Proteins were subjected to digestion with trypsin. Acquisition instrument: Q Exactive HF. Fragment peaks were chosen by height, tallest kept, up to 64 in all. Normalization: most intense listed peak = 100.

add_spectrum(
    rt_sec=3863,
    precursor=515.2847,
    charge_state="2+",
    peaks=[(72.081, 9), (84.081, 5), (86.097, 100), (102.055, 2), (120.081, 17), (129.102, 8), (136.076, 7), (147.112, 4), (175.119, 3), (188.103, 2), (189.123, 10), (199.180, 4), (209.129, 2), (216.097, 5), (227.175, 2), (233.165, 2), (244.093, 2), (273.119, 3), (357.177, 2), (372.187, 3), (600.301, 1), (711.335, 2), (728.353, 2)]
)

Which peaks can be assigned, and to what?
72.081  Imm-V
86.097  Imm-L/I
188.103  a2
189.123  y2
199.180  II-CO internal
216.097  b2
227.175  II internal
244.093  DQ internal
273.119  b3
357.177  LDQ internal
372.187  b4
600.301  b6
711.335  b7-NH3
728.353  b7

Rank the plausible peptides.
NTGVLDQIIG
Assignment confidence: 0.99

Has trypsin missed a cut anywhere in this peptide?
There are none.

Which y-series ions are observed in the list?
y2.

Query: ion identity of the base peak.
mz=86.097; ion=Imm-L/I; description=the immonium ion of leucine or isoleucine

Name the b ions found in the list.
b2, b3, b4, b6 and b7.